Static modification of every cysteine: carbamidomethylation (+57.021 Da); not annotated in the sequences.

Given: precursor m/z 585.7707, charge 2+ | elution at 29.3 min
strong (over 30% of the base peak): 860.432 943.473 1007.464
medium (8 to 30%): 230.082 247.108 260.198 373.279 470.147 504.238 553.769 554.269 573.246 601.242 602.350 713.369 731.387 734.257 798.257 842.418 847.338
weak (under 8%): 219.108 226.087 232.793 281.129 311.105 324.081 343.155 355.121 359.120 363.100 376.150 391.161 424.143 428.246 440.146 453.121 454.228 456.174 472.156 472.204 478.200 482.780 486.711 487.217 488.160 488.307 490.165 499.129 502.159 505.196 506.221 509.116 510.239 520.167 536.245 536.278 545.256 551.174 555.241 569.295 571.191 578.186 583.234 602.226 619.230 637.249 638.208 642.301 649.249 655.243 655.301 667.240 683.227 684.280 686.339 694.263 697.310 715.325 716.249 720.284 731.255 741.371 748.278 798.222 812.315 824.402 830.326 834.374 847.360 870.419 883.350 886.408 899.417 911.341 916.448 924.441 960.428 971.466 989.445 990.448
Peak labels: y2 +LK = 260.198, y3 +L = 373.279, y4 +D = 488.307, y5 +N = 602.350, y6 +E = 731.387, y7 +E = 860.432, y8 +M(ox) = 1007.464, y8^2+ = 504.238, b2 +YM(ox) = 311.105, b3 +E = 440.146, b5 +EN = 683.227, b6 +D = 798.257, b7 +L = 911.341, y7-H2O = 842.418, y8-CH4SO = 943.473, y8-H2O = 989.445, y8-NH3 = 990.448, b2-CH4SO = 247.108, b3-CH4SO = 376.150, b4-H2O = 551.174, b5-CH4SO = 619.230, b6-CH4SO = 734.257, b7-CH4SO = 847.338, b8-CH4SO = 960.428, a7 = 883.350, precursor-CH4SO^2+ = 553.769, internal-END = 359.120, internal-ENDL = 472.204, internal-EEND = 488.160, internal-M(ox)EEN = 520.167
Top candidate: YM(ox)EENDLLK (near certain, 99%)
Chemical formula: C50H79N11O19S
Monoisotopic mass: 1169.5274 Da
Mass error: -0.5 ppm
Share of listed intensity explained: 63%
Backbone bonds with an ion: 7 of 8
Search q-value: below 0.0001
Protein: B-cell receptor-associated protein (BCAP31, Q5E9F1)
Species: Bos taurus
Stretches of unproven order: L8-K9

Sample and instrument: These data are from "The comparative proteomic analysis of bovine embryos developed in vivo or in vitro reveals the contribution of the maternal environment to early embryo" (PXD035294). The sample material stems from Bos taurus. Experimental condition: material: pool of 4 embryos; time: 8-12 cell stage. The digest was prepared with trypsin. The experiment used timsTOF as its mass spectrometer.